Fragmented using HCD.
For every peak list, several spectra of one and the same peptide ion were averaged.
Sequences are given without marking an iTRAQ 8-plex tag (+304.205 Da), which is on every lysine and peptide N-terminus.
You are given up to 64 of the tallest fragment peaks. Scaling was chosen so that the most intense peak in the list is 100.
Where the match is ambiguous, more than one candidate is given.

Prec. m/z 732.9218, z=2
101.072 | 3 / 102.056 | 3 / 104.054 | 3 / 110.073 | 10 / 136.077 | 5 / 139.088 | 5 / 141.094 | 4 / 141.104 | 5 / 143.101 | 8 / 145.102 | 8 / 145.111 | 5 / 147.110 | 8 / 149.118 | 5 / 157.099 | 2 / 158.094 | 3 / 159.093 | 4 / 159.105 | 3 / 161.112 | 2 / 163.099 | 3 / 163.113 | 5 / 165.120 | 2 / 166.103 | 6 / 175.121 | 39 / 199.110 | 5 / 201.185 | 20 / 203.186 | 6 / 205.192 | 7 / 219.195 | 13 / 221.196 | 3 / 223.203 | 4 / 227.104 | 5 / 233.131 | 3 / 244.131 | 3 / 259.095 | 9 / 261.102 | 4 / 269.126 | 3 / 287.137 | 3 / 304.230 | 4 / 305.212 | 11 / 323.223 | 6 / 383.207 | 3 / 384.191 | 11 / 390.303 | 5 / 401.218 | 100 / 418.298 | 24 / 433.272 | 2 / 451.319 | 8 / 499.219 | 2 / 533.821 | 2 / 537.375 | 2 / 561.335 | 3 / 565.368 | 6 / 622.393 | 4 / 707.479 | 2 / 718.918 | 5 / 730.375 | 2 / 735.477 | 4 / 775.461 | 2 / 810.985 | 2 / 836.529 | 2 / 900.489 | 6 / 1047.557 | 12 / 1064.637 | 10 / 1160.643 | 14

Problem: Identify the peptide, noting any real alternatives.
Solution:
1. LFGLTIDPER (99%)

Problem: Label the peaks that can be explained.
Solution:
Imm-E: 102.06
y1-NH3: 158.09
y1: 175.12
PE-CO internal: 199.11
PE internal: 227.10
y2-NH3: 287.14
intact tag: 305.21
y3-H2O: 383.21
y3-NH3: 384.19
a1: 390.30
y3: 401.22
b1: 418.30
y4-NH3: 499.22
a2: 537.38
b2: 565.37
b3: 622.39
a4: 707.48
y6: 730.38
b4: 735.48
b5: 836.53
y8: 900.49
y9: 1047.56
b7: 1064.64

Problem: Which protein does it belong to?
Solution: Phosphoenolpyruvate synthase regulatory protein (ppsR, P0A8A4), residues 204 to 213.

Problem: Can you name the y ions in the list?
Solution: y1, y3, y6, y8 and y9.